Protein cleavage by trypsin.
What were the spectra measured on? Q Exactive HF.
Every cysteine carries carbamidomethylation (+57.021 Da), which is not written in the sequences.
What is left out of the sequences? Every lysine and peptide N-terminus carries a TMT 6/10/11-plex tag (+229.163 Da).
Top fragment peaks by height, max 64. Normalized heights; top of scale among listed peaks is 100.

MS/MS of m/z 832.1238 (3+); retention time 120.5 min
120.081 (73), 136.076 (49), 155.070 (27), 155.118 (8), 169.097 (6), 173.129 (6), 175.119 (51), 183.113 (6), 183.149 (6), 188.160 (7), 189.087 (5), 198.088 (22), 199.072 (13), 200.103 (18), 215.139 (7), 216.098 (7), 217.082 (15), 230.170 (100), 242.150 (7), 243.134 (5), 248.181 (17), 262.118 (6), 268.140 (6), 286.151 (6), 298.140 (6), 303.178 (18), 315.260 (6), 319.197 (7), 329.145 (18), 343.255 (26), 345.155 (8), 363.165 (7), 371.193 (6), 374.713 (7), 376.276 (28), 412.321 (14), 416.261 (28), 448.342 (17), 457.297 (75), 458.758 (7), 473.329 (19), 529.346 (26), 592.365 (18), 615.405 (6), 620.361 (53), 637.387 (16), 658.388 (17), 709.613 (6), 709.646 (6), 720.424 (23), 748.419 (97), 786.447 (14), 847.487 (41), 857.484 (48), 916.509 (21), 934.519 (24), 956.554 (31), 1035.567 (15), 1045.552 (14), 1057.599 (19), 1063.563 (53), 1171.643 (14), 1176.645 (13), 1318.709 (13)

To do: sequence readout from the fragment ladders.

Since the precursor at m/z 832.1238 has charge 3+, its neutral mass is 2493.350 Da.

The y series is read from the C-terminus and starts from water plus a proton (19.018):
y1 175.119: +156.101 = R
y2 303.178: +128.059 = Q
y3 416.261: +113.083 = L/I
y4 529.346: +113.085 = L/I
y5 658.388: +129.042 = E
y6 786.447: +128.059 = Q
y7 857.484: +71.037 = A
y8 956.554: +99.070 = V
y9 1057.599: +101.045 = T
y10 1171.643: +114.044 = N
y11 1318.709: +147.066 = F
From the final y ion to the full peptide (MH+): 1175.65 = residues left unassigned

In the b series, reading runs from the N-terminus and begins at a proton (1.007):
b1 343.255: +342.248 = L/I with the terminal +229.16
b2 457.297: +114.042 = N
b3 620.361: +163.064 = Y
b4 748.419: +128.058 = Q
b5 847.487: +99.068 = V
b6 934.519: +87.032 = S
b7 1063.563: +129.044 = E
b8 1176.645: +113.082 = L/I

LNYQVSEIFNTVAQELLQR, calculated mass 2493.343 Da, is the peptide that was matched. The mass differences alone cannot distinguish L from I.

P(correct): 99%
Peak labels:
120.081 → F immonium
136.076 → Y immonium
175.119 → y_1
189.087 → SE-CO internal
198.088 → NT-H2O internal
199.072 → SE-H2O internal
200.103 → AQ internal
215.139 → EI-CO internal
216.098 → NT internal
217.082 → SE internal
230.170 → whole tag
242.150 → LQ internal
243.134 → EI internal
262.118 → FN internal
286.151 → y_2-NH3
303.178 → y_2
315.260 → a_1
329.145 → AQE internal
343.255 → b_1
345.155 → FNT-H2O internal
363.165 → FNT internal
371.193 → QEL internal
416.261 → y_3
457.297 → b_2
529.346 → y_4
592.365 → a_3
620.361 → b_3
658.388 → y_5
720.424 → a_4
748.419 → b_4
786.447 → y_6
847.487 → b_5
857.484 → y_7
916.509 → b_6-H2O
934.519 → b_6
956.554 → y_8
1035.567 → a_7
1045.552 → b_7-H2O
1057.599 → y_9
1063.563 → b_7
1171.643 → y_10
1176.645 → b_8
1318.709 → y_11